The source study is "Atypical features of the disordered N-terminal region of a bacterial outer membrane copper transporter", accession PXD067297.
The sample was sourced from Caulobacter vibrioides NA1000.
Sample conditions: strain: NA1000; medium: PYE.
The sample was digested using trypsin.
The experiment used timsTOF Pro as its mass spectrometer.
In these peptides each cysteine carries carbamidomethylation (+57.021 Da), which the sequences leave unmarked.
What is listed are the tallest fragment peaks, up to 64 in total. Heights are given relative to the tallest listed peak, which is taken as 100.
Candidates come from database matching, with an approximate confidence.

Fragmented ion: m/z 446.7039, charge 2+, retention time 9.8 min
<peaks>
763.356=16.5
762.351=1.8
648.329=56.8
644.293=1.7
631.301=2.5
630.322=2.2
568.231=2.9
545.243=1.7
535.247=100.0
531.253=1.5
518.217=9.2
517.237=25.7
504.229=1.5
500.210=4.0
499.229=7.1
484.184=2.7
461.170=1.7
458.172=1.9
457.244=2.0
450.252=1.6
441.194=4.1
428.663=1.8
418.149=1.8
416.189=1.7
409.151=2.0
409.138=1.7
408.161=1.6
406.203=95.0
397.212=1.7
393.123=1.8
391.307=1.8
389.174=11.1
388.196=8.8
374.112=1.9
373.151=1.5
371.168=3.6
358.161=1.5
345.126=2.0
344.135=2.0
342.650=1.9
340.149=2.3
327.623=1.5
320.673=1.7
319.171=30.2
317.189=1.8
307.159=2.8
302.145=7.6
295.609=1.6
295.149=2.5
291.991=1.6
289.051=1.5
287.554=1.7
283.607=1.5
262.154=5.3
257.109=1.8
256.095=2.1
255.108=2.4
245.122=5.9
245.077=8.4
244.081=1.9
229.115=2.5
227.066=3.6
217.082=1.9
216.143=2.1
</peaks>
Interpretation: EDLESGSR, probability 99%
Mods: none
Cleavages seen: 6 of 7
Neutral mass: 891.393 Da
Order not shown by the fragments: S7-R8
Assignments: 535.247 [y5], 406.203 [y4], 648.329 [y6], 319.171 [y3], 517.237 [y5-H2O], 763.356 [y7], 389.174 [y4-NH3], 518.217 [y5-NH3], 388.196 [y4-H2O], 245.077 [b2], 302.145 [y3-NH3], 245.122 [y2-NH3], 262.154 [y2], 227.066 [b2-H2O], 631.301 [y6-NH3], 340.149 [b3-H2O], 630.322 [y6-H2O], 217.082 [a2], 358.161 [b3]